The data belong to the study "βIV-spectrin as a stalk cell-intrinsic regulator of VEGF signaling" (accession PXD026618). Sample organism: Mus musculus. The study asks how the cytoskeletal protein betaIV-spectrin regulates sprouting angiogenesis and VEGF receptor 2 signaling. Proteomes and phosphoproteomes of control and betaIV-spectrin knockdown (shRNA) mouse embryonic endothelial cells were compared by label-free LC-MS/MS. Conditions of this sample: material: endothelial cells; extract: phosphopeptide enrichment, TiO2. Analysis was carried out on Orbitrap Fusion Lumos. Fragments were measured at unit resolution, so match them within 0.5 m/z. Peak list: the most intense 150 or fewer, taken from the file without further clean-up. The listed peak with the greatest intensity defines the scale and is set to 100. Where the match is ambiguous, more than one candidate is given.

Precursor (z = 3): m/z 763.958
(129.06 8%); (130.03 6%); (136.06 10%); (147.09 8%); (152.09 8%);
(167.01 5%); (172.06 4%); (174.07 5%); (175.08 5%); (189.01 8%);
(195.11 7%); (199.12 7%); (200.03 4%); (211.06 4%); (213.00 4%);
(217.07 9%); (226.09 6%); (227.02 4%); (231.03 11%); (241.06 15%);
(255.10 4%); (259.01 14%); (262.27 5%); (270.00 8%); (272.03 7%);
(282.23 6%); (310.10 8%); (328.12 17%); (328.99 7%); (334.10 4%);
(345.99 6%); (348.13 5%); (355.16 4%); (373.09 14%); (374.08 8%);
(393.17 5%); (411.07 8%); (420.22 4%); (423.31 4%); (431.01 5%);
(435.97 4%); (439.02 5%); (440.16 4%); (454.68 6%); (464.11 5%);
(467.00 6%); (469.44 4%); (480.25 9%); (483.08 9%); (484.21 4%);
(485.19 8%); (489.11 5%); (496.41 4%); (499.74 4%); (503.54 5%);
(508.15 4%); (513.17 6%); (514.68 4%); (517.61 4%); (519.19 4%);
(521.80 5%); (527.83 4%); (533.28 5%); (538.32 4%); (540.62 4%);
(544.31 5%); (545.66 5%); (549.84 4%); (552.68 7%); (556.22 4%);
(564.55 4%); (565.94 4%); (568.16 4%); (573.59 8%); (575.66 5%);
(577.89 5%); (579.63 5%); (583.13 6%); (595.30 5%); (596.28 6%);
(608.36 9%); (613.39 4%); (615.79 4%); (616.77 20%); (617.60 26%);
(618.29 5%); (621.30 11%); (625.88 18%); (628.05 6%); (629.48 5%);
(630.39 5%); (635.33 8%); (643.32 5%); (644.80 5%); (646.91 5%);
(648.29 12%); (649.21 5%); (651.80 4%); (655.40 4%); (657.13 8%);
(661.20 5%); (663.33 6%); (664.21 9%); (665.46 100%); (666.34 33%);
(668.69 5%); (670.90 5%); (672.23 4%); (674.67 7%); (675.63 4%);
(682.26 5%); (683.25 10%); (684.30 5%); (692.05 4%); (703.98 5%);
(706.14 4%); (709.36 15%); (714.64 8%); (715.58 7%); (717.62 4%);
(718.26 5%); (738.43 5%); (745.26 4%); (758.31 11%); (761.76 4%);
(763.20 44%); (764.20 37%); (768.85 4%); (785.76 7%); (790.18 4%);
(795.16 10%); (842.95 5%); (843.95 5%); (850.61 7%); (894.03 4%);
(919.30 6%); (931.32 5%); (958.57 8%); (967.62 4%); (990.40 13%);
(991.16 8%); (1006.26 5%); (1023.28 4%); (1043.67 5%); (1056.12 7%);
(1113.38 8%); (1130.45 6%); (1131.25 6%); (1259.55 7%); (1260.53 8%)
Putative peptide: EESEEGNSAES(+79.97)AAEERDQDK
Conf.: 0.90
Not ruled out: EESEEGNS(+79.97)AESAAEERDQDK - 0.10
These differ only in where the modification sits.
Elemental formula: C84H133N26O47P | Bonds covered: 3 of 19 | Organism: Mus musculus | Order taken from the database: S3-A12, A13-D19
Annotation (first sequence): 147.09 [y1], 990.40 [y8], 259.01 [b2], 129.06 [y1-H2O], 373.09 [y3-NH3], 709.36 [y13-H3PO4++], 795.16 [y15-H3PO4++], 241.06 [b2-H2O], 328.12 [b3-H2O], 231.03 [a2]